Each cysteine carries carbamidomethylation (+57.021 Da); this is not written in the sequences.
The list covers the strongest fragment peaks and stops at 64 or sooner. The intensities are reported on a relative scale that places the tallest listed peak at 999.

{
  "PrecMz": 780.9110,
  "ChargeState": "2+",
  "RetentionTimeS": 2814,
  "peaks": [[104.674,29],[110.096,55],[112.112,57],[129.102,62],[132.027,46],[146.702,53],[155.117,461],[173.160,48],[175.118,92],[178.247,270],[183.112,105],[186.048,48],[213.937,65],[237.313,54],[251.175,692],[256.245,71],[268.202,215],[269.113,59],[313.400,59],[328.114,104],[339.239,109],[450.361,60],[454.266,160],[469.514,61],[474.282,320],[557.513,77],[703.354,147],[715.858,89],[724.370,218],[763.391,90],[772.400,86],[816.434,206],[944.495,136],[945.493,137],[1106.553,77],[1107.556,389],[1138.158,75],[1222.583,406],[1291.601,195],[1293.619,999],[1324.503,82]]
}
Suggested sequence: [+26.0157]-LKADYQINDWLR
Assignment confidence: 50%
What each peak is:
  112.11 a1
  175.12 y1
  251.18 b2-NH3
  268.20 b2
  339.24 b3
  454.27 b4
  474.28 y3
  703.35 y5
  772.40 prec-NH3 2+
  816.43 y6
  944.50 y7
  945.49 y7 13C
  1107.56 y8
  1222.58 y9
  1293.62 y10

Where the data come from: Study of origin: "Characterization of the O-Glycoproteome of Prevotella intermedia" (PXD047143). The sample is from Prevotella intermedia ATCC 25611 = DSM 20706. Enzymatic digestion was performed using trypsin. Data were collected on Orbitrap Fusion Lumos.